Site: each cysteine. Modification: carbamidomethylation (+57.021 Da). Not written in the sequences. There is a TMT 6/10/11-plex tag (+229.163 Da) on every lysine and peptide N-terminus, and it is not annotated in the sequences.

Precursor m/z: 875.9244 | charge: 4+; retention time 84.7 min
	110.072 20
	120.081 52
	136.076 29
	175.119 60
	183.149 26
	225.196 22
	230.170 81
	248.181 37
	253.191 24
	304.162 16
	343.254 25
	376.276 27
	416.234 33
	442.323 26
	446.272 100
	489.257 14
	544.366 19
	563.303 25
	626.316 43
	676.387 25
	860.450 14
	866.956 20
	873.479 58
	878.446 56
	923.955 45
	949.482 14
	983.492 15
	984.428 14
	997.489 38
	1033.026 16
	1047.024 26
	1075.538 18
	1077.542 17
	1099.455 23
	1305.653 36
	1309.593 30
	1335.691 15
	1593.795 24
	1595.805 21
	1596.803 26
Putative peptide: LVFGGDDGDELDRVEFVVPIDNEDHWQR
Est. probability: 90%
Not ruled out: none
Modified residues: only the fixed ones
Formula: C152[13C]4H231N40[15N]O51
Theoretical neutral mass: 3499.6847 Da
Mass error: -4.6 ppm
Share of listed intensity explained: 41%
Bond coverage: 11 of 27
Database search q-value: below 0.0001
Protein: Photosystem II reaction center Psb28 protein (psbW, Q8GIS4)
Residues: 76-103
Order not fixed by the main ion series: F3-E15, P19-I20, N22-D24, W26-Q27
Assignments:
	110.072 20 (immonium H)
	120.081 52 (immonium F)
	136.076 29 (unknown)
	175.119 60 (y1)
	183.149 26 (unknown)
	225.196 22 (unknown)
	230.170 81 (whole tag)
	248.181 37 (unknown)
	253.191 24 (unknown)
	304.162 16 (unknown)
	343.254 25 (b1)
	376.276 27 (unknown)
	416.234 33 (unknown)
	442.323 26 (b2)
	446.272 100 (unknown)
	489.257 14 (y3)
	544.366 19 (unknown)
	563.303 25 (unknown)
	626.316 43 (y4)
	676.387 25 (unknown)
	860.450 14 (unknown)
	866.956 20 (unknown)
	873.479 58 (unknown)
	878.446 56 (unknown)
	923.955 45 (b15²⁺)
	949.482 14 (unknown)
	983.492 15 (unknown)
	984.428 14 (y7)
	997.489 38 (b16²⁺)
	1033.026 16 (unknown)
	1047.024 26 (b17²⁺)
	1075.538 18 (unknown)
	1077.542 17 (unknown)
	1099.455 23 (y8)
	1305.653 36 (unknown)
	1309.593 30 (y10)
	1335.691 15 (unknown)
	1593.795 24 (unknown)
	1595.805 21 (unknown)
	1596.803 26 (unknown)
Apparently also in the isolation window: GEFLSDAQLDALSR, charge 2, m/z 875.96; its peaks: 416.23 (b2); 446.27 (y4); 563.30 (b3); 676.39 (b4); 873.48 (y8); 878.45 (b6); 949.48 (b7); 1075.54 (y10); 1077.54 (b8); 1305.65 (b10); 1335.69 (y12)

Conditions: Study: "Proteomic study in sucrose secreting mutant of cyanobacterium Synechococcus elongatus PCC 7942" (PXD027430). Species: Synechococcus elongatus PCC 7942 = FACHB-805. Sample details: strain: PCC 7942. Enzyme used for proteolysis: trypsin. Note that the instrument was Q Exactive HF.